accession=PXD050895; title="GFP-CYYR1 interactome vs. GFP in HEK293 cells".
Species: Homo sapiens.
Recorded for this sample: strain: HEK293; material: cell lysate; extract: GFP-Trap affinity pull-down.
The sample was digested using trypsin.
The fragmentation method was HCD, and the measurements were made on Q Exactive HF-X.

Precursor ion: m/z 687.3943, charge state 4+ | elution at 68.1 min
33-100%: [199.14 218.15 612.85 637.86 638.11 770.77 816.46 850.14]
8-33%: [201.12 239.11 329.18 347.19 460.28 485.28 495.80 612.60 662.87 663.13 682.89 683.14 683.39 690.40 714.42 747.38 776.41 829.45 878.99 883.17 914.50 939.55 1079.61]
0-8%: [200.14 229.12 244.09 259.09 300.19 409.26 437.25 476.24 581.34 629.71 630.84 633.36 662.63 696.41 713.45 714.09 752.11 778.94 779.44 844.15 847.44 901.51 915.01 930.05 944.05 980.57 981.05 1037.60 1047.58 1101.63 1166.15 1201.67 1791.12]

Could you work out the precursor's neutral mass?
It is 2745.548 Da, since (m/z − 1.00728) × 4 gives that value.

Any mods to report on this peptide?
Negative.

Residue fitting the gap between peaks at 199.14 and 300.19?
The gap is 101.05, which matches threonine (T), residue mass 101.05.

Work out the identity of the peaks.
218.15 (y2), 347.19 (y3), 476.24 (y4), 747.38 (y7), 778.94 (y14^2), 829.45 (y15^2), 878.99 (y16^2), 914.50 (y17^2), 770.77 (y22^3), 816.46 (y23^3), 612.60 (y23^4), 850.14 (y24^3), 637.86 (y24^4), 883.17 (y25^3), 199.14 (b2), 300.19 (b3), 437.25 (b4), 460.28 (b9^2), 495.80 (b10^2), 944.05 (b18^2), 629.71 (b18^3), 696.41 (b20^3), 1079.61 (b21^2), 201.12 (y2-17), 329.18 (y3-18), 409.26 (a4), 682.89 (prec-18^4), 683.14 (prec-17^4), 239.11 (TH internal), 244.09 (EN internal), 259.09 (EE internal), 612.85 (y23^4+i), 638.11 (y24^4+i), 683.39 (prec-17^4+i)

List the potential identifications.
VVTHGGRVLAVTAIRENLISALEEAK - 99%